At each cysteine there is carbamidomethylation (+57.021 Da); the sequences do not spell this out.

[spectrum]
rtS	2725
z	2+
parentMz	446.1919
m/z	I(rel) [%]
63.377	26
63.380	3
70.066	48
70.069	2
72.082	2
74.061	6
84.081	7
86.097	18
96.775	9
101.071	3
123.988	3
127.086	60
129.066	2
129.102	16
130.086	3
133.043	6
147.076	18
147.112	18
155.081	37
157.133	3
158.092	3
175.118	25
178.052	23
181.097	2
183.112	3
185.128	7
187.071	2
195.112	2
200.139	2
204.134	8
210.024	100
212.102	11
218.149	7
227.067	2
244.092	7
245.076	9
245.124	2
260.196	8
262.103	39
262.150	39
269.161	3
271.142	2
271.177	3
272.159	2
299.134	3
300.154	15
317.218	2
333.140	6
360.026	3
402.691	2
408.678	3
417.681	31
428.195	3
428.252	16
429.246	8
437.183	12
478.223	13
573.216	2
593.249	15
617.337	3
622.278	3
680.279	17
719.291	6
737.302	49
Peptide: GPGSDTDSR
Probability: 99%
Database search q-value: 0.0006
What each peak is: 70.066: immonium P | 74.061: immonium T | 127.086: a2 | 155.081: b2 | 158.092: y1-NH3 | 175.118: y1 | 212.102: b3 | 245.124: y2-NH3 | 262.150: y2 | 299.134: b4 | 408.678: y8-H2O++ | 417.681: y8++ | 437.183: prec-H2O++ | 478.223: y4 | 573.216: int(PGSDTD) | 593.249: y5 | 680.279: y6 | 719.291: y7-H2O | 737.302: y7

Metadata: Digested with trypsin. Peptides were fragmented with HCD and the spectra were recorded on Q Exactive.